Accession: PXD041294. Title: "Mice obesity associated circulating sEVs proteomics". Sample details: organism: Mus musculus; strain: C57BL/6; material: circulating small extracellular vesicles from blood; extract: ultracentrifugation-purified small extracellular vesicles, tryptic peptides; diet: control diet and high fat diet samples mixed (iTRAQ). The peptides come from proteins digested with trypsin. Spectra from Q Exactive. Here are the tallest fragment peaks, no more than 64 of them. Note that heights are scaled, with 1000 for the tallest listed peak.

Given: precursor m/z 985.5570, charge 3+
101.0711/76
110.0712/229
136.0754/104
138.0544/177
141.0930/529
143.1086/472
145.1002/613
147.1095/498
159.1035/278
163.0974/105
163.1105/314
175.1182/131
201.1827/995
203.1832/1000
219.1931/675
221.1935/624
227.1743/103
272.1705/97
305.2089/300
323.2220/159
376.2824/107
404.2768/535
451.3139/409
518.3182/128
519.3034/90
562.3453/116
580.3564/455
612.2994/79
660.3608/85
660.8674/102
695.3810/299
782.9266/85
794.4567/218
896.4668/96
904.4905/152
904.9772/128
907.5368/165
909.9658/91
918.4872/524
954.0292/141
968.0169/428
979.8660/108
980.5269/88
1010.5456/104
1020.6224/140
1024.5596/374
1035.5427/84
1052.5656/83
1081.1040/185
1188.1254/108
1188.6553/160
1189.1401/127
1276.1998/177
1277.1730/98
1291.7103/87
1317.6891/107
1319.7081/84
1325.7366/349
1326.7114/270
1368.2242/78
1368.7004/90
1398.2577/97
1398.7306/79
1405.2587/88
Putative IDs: {"[+304.2054]-VNTNYRPGLPFSGQVLLVDEK[+304.2054]": 0.99}
Mods: an iTRAQ 8-plex tag on the N-terminus and an iTRAQ 8-plex tag on K21
Calculated mass: 2953.6487 Da
Precursor error: +0.2 ppm
Measured neutral mass: 2953.649 Da
Labelled peaks: 404.2768 -> b1, 918.4872 -> b14(2+), 580.3564 -> y2, 968.0169 -> b15(2+), 451.3139 -> y1, 1024.5596 -> b16(2+), 305.2089 -> whole tag, 695.3810 -> y3, 794.4567 -> y4, 1081.1040 -> b17(2+), 1276.1998 -> y20(2+), 907.5368 -> y5, 1188.6553 -> b8-18, 1020.6224 -> y6, 518.3182 -> b2, 562.3453 -> y2-18, 979.8660 -> p-17(3+), 1188.1254 -> b19(2+), 376.2824 -> a1, 136.0754 -> imm(Y), 660.8674 -> b9(2+) isotope, 896.4668 -> b5, 909.9658 -> b14-17(2+), 660.3608 -> b9(2+), 1035.5427 -> b6-17, 1319.7081 -> b9, 1052.5656 -> b6, 101.0711 -> imm(Q)